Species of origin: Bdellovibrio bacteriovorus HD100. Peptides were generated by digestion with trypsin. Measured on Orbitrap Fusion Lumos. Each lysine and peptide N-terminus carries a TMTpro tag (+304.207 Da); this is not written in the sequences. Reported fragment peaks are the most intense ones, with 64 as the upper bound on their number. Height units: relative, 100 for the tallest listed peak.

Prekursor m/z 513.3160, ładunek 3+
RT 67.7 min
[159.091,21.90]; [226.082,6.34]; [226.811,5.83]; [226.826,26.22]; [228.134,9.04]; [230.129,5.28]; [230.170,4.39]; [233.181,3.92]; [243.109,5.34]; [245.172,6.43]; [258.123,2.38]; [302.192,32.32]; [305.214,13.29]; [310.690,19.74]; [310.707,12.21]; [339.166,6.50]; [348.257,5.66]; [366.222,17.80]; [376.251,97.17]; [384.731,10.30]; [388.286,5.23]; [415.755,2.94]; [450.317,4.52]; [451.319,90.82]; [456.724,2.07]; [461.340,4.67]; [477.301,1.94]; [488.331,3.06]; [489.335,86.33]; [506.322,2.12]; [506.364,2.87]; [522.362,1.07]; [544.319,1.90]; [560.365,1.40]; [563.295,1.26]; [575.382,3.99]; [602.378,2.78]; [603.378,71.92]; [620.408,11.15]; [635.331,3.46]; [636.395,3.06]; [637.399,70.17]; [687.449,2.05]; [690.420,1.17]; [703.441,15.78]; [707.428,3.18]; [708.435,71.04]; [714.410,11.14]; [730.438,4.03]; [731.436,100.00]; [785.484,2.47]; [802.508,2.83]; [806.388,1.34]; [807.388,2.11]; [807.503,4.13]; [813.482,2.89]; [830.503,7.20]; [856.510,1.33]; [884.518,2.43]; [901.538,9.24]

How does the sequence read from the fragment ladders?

With a charge of 3+, the precursor at m/z 513.3160 amounts to 1536.926 Da as a neutral molecule.

Take water plus a proton (19.018) as the start and read the y series from the C-terminus:
y1 451.319: +432.301 = K(+304.21)
y2 637.399: +186.080 = W
y3 708.435: +71.036 = A
y4 807.503: +99.068 = V
The whole peptide (MH+) lies 730.43 above the last y ion, matching a gap, not read here

b fragments, read from the N-terminus, starting with one proton (1.007):
b1 376.251: +375.244 = A with the terminal +304.21
b2 489.335: +113.084 = L/I
b3 603.378: +114.043 = N
b4 731.436: +128.058 = Q
b5 830.503: +99.067 = V
b6 901.538: +71.035 = A
Delta (MH+ - H2O - last b): 618.38 = a gap (could be K(+304.21) + W, in either order)

Peptide match ALNQVAWK; calc. mass 1536.927 Da. Caveat: nothing in these steps tells L from I.

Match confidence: very strong, 99%
Annotation: immonium W (159.091), internal LN (228.134), internal AW-CO (230.129), internal NQ (243.109), internal AW (258.123), whole tag (305.214), y2-NH3^2 (310.690), a1 (348.257), b1 (376.251), y1 (451.319), a2 (461.340), b2 (489.335), a3 (575.382), b3 (603.378), y2 (637.399), y3-H2O (690.420), a4 (703.441), y3 (708.435), b4-NH3 (714.410), b4 (731.436), a5 (802.508), y4 (807.503), b5-NH3 (813.482), b5 (830.503), b6-NH3 (884.518), b6 (901.538)